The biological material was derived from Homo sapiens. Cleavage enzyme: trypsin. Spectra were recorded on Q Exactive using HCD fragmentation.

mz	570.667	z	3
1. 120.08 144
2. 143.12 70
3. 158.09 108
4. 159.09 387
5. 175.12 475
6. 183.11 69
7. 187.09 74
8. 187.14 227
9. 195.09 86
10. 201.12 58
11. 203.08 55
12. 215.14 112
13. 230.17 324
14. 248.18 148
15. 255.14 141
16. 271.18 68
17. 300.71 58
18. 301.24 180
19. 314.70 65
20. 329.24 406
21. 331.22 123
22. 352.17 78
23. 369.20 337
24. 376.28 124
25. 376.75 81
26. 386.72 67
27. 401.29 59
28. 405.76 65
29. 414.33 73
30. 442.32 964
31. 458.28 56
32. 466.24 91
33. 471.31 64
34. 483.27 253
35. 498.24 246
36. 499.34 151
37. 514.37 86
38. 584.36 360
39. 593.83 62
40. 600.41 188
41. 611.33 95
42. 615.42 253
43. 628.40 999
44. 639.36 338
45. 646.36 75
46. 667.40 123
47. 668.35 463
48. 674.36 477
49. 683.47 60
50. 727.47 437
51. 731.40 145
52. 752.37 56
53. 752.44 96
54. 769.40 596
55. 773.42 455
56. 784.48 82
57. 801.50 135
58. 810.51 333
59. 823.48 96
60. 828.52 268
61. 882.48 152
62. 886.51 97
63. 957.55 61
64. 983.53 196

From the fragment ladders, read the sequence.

The precursor at m/z 570.667, charge 3+, has a neutral mass of 1708.979 Da.

y ladder (C-terminus first), start = water + proton (19.018):
y1 175.12: +156.10 = R
y3 369.20: +194.08 = a gap, perhaps G + H
y4 498.24: +129.04 = E
y5 611.33: +113.09 = L/I
y6 668.35: +57.02 = G
y7 769.40: +101.05 = T
y8 882.48: +113.08 = L/I
y9 983.53: +101.05 = T
From the last y ion to the intact peptide (MH+): 726.46 = a gap, not read here

b series (read from the N-terminus; start 1.007, a proton):
b1 329.24: +328.23 = V with the terminal +229.16
b2 442.32: +113.08 = L/I
b3 628.40: +186.08 = W
b4 727.47: +99.07 = V
b5 828.52: +101.05 = T

Reading, N- to C-terminus: [+229.1629]-VLWVTLTGLE<194.08>R (unresolved stretches are given as masses). Each L may be isoleucine.

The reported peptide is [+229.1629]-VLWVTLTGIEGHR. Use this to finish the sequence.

- GH: calculated 194.080, observed 194.08
Its calculated mass is 1708.983 Da, and the precursor gives 1708.979.

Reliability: 99%
Ions assigned: b3 628.40, b2 442.32, y7 769.40, y1 175.12, y6 668.35, b4 727.47, b1 329.24, immonium W 159.09, y3 369.20, b5-H2O 810.51, tag ion 230.17, b5 828.52, y4 498.24, internal TL-CO 187.14, y9 983.53, a3 600.41, a1 301.24, y8 882.48, internal TL 215.14, y1-NH3 158.09, y5 611.33, internal GH 195.09, y3-NH3 352.17, a2 414.33, internal VT-H2O 183.11, internal VT 201.12, y7-NH3 752.37